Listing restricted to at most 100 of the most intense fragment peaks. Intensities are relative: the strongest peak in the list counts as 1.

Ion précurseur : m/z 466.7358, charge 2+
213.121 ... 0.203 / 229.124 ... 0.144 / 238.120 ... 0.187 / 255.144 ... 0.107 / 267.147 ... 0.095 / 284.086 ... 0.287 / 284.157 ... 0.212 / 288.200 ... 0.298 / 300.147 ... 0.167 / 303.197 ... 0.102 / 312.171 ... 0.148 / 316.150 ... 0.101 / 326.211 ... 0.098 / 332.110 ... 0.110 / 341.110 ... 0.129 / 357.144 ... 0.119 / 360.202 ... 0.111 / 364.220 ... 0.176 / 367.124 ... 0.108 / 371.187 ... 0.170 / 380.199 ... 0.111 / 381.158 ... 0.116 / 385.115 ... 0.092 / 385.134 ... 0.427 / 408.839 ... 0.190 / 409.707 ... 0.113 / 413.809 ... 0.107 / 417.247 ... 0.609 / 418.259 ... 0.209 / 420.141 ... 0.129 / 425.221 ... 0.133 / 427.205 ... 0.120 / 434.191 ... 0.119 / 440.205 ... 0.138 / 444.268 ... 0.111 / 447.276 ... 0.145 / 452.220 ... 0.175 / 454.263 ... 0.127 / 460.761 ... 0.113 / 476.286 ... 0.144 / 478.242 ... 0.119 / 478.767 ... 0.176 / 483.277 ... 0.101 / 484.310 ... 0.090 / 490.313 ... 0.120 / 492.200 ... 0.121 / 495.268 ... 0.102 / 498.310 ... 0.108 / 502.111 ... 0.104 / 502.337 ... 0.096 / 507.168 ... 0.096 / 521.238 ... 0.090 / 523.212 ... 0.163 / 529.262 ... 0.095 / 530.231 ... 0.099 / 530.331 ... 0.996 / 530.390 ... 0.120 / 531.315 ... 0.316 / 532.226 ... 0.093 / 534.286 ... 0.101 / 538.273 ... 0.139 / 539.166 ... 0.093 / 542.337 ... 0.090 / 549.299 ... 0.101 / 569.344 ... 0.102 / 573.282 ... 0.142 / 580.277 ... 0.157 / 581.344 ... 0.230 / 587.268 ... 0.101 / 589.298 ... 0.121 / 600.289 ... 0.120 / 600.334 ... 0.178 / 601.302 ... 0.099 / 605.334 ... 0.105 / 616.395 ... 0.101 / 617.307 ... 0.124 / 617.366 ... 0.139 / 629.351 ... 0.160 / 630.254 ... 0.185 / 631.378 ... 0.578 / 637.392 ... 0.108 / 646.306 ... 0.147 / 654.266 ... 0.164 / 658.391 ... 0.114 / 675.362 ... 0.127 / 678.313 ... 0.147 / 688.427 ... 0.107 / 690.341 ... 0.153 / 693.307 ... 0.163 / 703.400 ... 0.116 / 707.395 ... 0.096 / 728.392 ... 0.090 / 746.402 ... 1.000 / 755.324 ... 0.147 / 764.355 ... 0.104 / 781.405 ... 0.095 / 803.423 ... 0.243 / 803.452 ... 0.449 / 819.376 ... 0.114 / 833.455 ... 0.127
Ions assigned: 288.200 -> y2, 417.247 -> y3, 530.331 -> y4, 631.378 -> y5, 746.402 -> y6, 803.423 -> y7, 728.392 -> y6-H2O, 284.086 -> b3-H2O, 385.134 -> b4-H2O
Putative peptide: EGDTIELR
ID confidence: 0.99
Not ruled out: -
Calculated mass: 931.4611 Da; Error: -4.3 ppm; Intensity explained: 27%; Bonds covered: 6 of 7; Protein match: Uncharacterized FAD-binding protein C17H9.12c (SPAC17H9.12c, O13809); Protein positions: 124-131; Residues the ladder does not order: L7-R8

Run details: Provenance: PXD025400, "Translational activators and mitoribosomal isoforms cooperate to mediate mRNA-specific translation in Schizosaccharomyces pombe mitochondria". The sample was obtained from Schizosaccharomyces pombe 927. Recorded for this sample: material: mitochondria; extract: anti-cMyc immunoprecipitate. Digest: trypsin. MS instrument: timsTOF Pro.